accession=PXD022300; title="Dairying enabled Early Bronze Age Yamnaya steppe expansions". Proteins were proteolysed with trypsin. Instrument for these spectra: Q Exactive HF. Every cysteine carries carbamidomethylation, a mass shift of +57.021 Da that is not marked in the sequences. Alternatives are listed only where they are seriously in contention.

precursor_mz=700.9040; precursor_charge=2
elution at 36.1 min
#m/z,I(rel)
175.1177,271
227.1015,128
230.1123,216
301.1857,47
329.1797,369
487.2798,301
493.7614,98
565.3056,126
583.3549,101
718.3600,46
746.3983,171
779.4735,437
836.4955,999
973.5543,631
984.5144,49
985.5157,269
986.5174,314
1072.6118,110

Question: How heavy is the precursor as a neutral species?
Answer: Applying (m/z − 1.00728) × 2 yields 1399.793 Da.

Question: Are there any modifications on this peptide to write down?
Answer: No.

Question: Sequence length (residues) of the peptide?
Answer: The peptide has 14 residues.

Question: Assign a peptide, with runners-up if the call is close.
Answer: TGAVVHGPVPLPTR
Confidence: 99%
Close rivals: none in contention

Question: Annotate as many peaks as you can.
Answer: {"y_1": 175.1177, "b_3": 230.1123, "a_4": 301.1857, "b_4": 329.1797, "y_9++": 487.2798, "b_6": 565.3056, "y_5": 583.3549, "y_7": 779.4735, "y_8": 836.4955, "y_9": 973.5543, "y_10": 1072.6118}

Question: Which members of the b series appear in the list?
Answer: b3, b4 and b6.

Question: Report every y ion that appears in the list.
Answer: y1, y5, y7, y8, y9 and y10.

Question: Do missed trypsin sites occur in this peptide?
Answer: Count: 0.